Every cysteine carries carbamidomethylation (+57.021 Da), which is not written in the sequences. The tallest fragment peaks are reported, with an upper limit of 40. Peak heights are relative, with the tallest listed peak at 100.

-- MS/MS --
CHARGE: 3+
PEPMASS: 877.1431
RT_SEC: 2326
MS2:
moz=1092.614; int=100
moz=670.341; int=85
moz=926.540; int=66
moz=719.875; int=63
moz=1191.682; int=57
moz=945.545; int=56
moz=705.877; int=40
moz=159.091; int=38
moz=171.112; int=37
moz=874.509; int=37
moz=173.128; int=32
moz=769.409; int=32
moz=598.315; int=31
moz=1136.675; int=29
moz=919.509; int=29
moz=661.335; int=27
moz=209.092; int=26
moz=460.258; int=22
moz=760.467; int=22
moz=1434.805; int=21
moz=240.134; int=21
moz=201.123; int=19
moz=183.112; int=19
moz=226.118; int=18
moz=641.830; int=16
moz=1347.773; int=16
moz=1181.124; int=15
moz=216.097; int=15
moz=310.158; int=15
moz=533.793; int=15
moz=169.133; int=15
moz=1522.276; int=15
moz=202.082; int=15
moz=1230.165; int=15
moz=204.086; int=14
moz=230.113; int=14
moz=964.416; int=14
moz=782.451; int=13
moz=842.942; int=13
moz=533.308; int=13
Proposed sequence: AVVDQRLHFESGVVFANGIRSISK - 99%
Elemental formula: C117H189N35O34; Calculated mass: 2628.4136 Da; Mass error: -2.3 ppm; Share of listed intensity explained: 67%; Bond coverage: 12 of 23; Protein match: RE21095p (GstE6, Q7JZM3); Organism: Drosophila melanogaster; Order not fixed by the main ion series: A1-V2, V3-L7, G18-K24
Annotation:
ion	m/z
b2	171.112
int SI-CO	173.128
int SI-H2O	183.112
int SI	201.123
b8(2+)	460.258
b9(2+)	533.793
b10(2+)	598.315
b11(2+)	641.830
b12-H2O(2+)	661.335
b12(2+)	670.341
b13(2+)	719.875
y7	760.467
b14(2+)	769.409
b7	782.451
b15(2+)	842.942
y8	874.509
b8	919.509
y9	945.545
y10	1092.614
y11	1191.682
y22(2+)	1230.165
y13	1347.773
y14	1434.805

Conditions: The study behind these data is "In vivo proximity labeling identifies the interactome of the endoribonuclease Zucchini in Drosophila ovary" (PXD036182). Sampled organism(s): Drosophila melanogaster. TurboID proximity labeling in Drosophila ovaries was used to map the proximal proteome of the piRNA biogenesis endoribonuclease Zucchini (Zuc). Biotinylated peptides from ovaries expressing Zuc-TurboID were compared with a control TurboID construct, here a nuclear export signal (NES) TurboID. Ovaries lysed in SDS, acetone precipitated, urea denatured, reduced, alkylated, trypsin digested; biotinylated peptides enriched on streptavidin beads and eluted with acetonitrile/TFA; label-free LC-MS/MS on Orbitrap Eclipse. The sample: material: ovary; genotype: transgenic Zucchini-TurboID; treatment: bait: Zucchini-TurboID; extract: streptavidin-enriched biotinylated peptides. Protease for the digest: trypsin. Instrument and fragmentation method: Orbitrap Eclipse, HCD.